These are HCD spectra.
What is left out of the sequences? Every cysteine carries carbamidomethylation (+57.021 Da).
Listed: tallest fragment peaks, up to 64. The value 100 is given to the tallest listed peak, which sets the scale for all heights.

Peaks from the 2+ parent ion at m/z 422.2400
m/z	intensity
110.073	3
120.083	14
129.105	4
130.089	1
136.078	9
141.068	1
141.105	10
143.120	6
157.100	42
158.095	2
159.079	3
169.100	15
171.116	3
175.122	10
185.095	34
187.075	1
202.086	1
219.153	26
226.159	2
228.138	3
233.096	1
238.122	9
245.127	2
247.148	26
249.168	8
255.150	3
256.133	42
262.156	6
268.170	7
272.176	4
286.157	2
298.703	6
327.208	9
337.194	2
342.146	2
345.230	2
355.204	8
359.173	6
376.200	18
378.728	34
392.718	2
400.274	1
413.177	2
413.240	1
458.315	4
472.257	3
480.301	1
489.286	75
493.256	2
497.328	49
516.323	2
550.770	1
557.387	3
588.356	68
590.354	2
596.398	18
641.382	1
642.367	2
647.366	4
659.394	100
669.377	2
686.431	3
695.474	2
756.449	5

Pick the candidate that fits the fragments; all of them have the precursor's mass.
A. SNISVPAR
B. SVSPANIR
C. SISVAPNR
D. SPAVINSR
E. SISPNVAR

D.

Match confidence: 99%
Peaks accounted for: 141.105 PA-CO internal; 143.120 AV-CO internal; 157.100 a2; 158.095 y1-NH3; 169.100 PA internal; 171.116 AV internal; 175.122 y1; 185.095 b2; 202.086 NS internal; 228.138 a3; 238.122 b3-H2O; 245.127 y2-NH3; 256.133 b3; 262.156 y2; 268.170 PAV internal; 327.208 a4; 337.194 b4-H2O; 355.204 b4; 359.173 y3-NH3; 376.200 y3; 378.728 y7++; 413.240 prec-H2O++; 472.257 y4-NH3; 489.286 y4; 588.356 y5; 641.382 y6-H2O; 642.367 y6-NH3; 659.394 y6; 756.449 y7